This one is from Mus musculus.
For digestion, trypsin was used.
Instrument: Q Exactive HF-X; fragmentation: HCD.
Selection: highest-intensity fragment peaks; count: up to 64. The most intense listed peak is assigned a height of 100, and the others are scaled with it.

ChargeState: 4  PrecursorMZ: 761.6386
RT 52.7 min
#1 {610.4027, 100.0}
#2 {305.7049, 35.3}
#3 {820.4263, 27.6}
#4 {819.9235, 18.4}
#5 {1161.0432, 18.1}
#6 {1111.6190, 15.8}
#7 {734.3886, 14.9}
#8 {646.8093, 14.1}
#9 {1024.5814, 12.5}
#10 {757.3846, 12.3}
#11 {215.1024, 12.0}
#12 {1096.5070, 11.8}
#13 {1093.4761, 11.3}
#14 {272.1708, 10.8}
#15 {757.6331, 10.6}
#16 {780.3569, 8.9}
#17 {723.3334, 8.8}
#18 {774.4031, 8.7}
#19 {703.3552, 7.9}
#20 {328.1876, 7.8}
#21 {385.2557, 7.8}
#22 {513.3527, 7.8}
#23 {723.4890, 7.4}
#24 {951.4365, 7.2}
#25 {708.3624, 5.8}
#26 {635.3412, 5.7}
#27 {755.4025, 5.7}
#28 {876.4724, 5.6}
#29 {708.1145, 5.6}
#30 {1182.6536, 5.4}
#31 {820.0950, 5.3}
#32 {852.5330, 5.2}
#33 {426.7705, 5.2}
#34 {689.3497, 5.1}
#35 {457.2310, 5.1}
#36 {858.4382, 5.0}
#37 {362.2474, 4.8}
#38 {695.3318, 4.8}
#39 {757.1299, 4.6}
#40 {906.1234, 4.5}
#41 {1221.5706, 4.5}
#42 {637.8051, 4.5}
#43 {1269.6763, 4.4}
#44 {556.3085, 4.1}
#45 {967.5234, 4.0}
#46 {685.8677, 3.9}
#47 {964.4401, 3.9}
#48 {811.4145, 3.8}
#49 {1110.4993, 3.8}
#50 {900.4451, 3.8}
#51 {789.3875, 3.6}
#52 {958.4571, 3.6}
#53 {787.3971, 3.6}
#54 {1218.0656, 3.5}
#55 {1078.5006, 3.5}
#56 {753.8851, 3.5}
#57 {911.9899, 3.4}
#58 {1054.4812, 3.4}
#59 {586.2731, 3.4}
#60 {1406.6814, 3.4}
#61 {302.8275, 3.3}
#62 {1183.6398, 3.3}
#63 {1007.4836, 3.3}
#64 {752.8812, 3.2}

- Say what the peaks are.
  272.1708 is y2 +PR, 385.2557 is y3 +L, 513.3527 is y4 +K, 610.4027 is y5 +P, 305.7049 is y5^2, 723.4890 is y6 +I, 362.2474 is y6^2, 852.5330 is y7 +E, 426.7705 is y7^2, 1024.5814 is y9 +GD, 1111.6190 is y10 +S, 556.3085 is y10^2, 1182.6536 is y11 +A, 1269.6763 is y12 +S, 635.3412 is y12^2, 685.8677 is y13^2 +T, 734.3886 is y14^2 +P, 819.9235 is y16^2 +NG, 876.4724 is y17^2 +I, 911.9899 is y18^2 +A, 755.4025 is y22^3, 774.4031 is y23^3 +G, 820.0950 is y24^3 +H, 906.1234 is y26^3 +EE, 708.1145 is y27^4 +I, 215.1024 is b2 +DV, 328.1876 is b3 +I, 457.2310 is b4 +E, 586.2731 is b5 +E, 723.3334 is b6 +H, 780.3569 is b7 +G, 964.4401 is b9 +PS, 1093.4761 is b10 +E, 1221.5706 is b11 +K, 646.8093 is b12^2 +A, 703.3552 is b13^2 +I, 1096.5070 is b22^2, 1161.0432 is b23^2 +E, 811.4145 is y16-17^2, 967.5234 is y19-17^2, 637.8051 is b12-18^2, 958.4571 is b19-17^2, 695.3318 is a6, 757.1299 is p-18^4, 757.3846 is p-17^4, 708.3624 is y27^4+i, 757.6331 is p-17^4+i, 820.4263 is y16^2+i

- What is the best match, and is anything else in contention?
  * DVIEEHGPSEKAINGPTSASGDEIPKLPR - 0.99